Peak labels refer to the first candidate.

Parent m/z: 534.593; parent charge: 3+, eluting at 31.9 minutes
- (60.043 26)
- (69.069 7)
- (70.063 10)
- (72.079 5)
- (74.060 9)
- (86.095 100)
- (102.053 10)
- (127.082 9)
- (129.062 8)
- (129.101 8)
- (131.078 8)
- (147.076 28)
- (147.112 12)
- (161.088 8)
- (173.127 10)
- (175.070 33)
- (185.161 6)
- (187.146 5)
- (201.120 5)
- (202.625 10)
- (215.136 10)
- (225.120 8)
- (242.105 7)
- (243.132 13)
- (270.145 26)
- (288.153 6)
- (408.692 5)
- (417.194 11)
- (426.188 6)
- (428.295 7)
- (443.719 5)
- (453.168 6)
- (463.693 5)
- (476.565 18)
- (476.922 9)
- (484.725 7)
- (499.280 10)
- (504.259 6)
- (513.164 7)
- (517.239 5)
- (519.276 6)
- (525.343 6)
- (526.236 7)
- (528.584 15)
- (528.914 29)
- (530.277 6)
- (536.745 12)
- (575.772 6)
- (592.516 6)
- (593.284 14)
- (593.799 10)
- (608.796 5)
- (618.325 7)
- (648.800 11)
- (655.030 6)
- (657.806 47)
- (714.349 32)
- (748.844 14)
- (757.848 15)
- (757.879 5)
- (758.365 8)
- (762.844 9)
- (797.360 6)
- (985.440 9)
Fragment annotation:
- S immonium, 60.043
- y1^2, 74.060
- L/I immonium, 86.095
- E immonium, 102.053
- y1-H2O, 129.101
- a2, 147.076
- y1, 147.112
- b2, 175.070
- y3^2, 202.625
- int(IE-CO), 215.136
- int(IE), 243.132
- b3-H2O, 270.145
- b3, 288.153
- b4, 417.194
- y12^3, 476.565
- y4, 519.276
- p-H2O^3, 528.584
- p-NH3^3, 528.914
- b5, 530.277
- y9^2, 536.745
- y10^2, 593.284
- y11-H2O^2, 648.800
- y11^2, 657.806
- y12^2, 714.349
- y13-H2O^2, 748.844
- y13^2, 757.879
- y6, 797.360
- y8, 985.440
Sequence: SSIELSTSDYDKEK
Reliability: confident, 99%
Runners-up: none
Mods: none
Molecular formula: C67H108N16O29
Calculated monoisotopic mass: 1600.7468 Da
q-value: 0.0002
Protein match: Chaperonin CPN60-2 (L484_015157, W9SB24)
Precursor neutral mass: 1600.757 Da
Stretches of unproven order: T7-S8, D9-Y10, K12-E13

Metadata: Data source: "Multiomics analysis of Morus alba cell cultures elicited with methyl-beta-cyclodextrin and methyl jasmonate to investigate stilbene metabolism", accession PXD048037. The biological source of the sample is Morus alba. Sample details: material: suspension culture cells; extract: total protein, phenol extraction, tryptic digest. Enzyme used for proteolysis: trypsin. Mass spectrometer 6550 iFunnel Q-TOF LC/MS, fragmentation CID.